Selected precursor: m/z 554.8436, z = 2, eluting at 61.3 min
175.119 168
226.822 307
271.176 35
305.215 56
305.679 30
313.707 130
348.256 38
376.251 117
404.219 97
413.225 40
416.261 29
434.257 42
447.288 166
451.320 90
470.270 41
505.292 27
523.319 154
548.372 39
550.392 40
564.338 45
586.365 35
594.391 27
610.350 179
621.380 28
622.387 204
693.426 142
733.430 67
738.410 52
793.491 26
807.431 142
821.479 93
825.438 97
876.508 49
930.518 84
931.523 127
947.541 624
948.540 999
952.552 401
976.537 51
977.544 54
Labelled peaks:
y1	175.12
y3	416.26
y5	586.37
y6	733.43
b1	376.25
b2	523.32
b3	622.39
b4	693.43
b5	821.48
y2-NH3	271.18
y4-NH3	470.27
a1	348.26
a3	594.39
a5	793.49
cleaved tag	305.22
Peptide: (+304.21)-AFVAQLR
How sure: very strong, 99%
Theoretical neutral mass: 1107.6725 Da | Error: +0.1 ppm | Intensity explained: 24% | Bond coverage: 6 of 6 | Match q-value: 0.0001 | Precursor neutral mass: 1107.673 Da

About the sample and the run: Protease for the digest: trypsin. The instrument used was Orbitrap Fusion Lumos.